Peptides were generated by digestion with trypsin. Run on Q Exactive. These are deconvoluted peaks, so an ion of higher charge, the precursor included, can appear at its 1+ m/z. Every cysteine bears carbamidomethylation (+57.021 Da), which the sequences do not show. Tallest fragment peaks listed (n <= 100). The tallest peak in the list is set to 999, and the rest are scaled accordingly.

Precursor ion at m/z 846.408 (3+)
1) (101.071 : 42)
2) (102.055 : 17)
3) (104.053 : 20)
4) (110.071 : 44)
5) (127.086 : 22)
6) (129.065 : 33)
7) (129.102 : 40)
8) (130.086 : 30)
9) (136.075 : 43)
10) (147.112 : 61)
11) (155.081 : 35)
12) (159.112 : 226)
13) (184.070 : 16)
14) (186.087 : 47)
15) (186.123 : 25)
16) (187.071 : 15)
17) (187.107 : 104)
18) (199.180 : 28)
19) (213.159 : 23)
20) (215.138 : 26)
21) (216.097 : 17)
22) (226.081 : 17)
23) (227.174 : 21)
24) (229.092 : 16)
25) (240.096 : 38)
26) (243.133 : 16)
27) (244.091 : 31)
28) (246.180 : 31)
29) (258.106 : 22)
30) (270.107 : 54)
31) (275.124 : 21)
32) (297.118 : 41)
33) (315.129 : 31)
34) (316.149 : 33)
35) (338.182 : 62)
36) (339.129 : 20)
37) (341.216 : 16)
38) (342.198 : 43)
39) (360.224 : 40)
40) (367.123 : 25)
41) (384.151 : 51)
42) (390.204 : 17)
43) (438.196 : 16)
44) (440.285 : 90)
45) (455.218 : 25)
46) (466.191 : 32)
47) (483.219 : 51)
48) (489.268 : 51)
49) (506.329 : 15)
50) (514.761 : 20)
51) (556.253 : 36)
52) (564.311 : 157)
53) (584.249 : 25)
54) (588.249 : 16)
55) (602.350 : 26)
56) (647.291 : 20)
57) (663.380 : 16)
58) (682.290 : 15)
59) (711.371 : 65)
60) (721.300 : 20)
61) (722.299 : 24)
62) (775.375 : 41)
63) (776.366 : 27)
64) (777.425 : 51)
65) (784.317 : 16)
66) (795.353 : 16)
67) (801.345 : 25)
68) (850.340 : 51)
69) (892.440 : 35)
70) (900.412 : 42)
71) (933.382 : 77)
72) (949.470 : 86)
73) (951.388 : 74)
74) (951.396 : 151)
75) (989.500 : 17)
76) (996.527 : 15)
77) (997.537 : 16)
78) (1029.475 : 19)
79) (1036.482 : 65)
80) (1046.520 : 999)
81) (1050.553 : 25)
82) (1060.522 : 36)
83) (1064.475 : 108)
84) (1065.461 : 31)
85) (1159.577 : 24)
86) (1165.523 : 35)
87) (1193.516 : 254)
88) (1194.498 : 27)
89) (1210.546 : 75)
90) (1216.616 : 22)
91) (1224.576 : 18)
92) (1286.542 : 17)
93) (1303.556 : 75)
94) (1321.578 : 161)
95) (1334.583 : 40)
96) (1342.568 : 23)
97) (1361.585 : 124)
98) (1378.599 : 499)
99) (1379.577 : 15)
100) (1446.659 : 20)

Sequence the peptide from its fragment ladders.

A precursor at m/z 846.408 with charge 3+ means a neutral mass of 2536.202 Da.

The y ladder begins at 19.018 (water plus a proton) and is read from the C-terminus:
y1 147.112: +128.094 = K
y2 246.180: +99.068 = V
y3 360.224: +114.044 = N
y5 564.311: +204.087 = a gap, perhaps F + G
y6 663.380: +99.069 = V
y7 777.425: +114.045 = N
y8 892.440: +115.015 = D
y9 949.470: +57.030 = G
y10 1046.520: +97.050 = P
y12 1216.616: +170.096 = a gap, perhaps A + V, or G + L/I
Gap between the last y ion and the whole peptide (MH+): 1320.59 = an unresolved gap

The b-ion series, read from the N-terminus, with a start of 1.007 (one proton):
b2 187.107: +186.100 = a gap, perhaps S + V
b3 316.149: +129.042 = E
b5 584.249: +268.100 = a gap, perhaps H + M
b6 721.300: +137.051 = H
b7 850.340: +129.040 = E
b8 951.396: +101.056 = T
b9 1064.475: +113.079 = L/I
b10 1193.516: +129.041 = E
b11 1321.578: +128.062 = Q
b12 1378.599: +57.021 = G

Joining the ladders at b 1378.599 and y 1046.520: 113.10 = L/I

What the steps support is [gap 186.100]E[gap 268.100]HETLEQGLPGDNV[gap 204.087]NVK; they leave the rest open. Any L could be I.

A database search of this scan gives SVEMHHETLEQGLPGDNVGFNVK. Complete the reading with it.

SV accounts for the 186.100 gap (calc. 186.100).
MH accounts for the 268.100 gap (calc. 268.099).
GF accounts for the 204.087 gap (calc. 204.090).
Its calculated mass is 2536.202 Da, and the precursor gives 2536.202.

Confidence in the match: 99%
Peak labels: {"147.112": "y_1", "246.180": "y_2", "360.224": "y_3", "564.311": "y_5", "663.380": "y_6", "777.425": "y_7", "892.440": "y_8", "949.470": "y_9", "1046.520": "y_10", "1216.616": "y_12", "187.107": "b_2", "316.149": "b_3", "584.249": "b_5", "721.300": "b_6", "850.340": "b_7", "951.396": "b_8", "1064.475": "b_9", "1193.516": "b_10", "1321.578": "b_11", "1378.599": "b_12", "129.102": "y_1-H2O", "130.086": "y_1-NH3", "514.761": "y_10-H2O++", "933.382": "b_8-H2O", "1303.556": "b_11-H2O", "1361.585": "b_12-NH3", "159.112": "a_2", "556.253": "a_5", "1036.482": "a_9", "1165.523": "a_10", "127.086": "int(PG-CO)", "155.081": "int(PG)", "186.087": "int(QG)", "215.138": "int(TL)", "240.096": "int(EQ-H2O)", "243.133": "int(LE)", "258.106": "int(EQ)", "270.107": "int(PGD)", "275.124": "int(HH)", "297.118": "int(EQG-H2O)", "315.129": "int(EQG)", "384.151": "int(PGDN)", "483.219": "int(PGDNV)", "101.071": "immonium Q", "102.055": "immonium E", "104.053": "immonium M", "110.071": "immonium H"}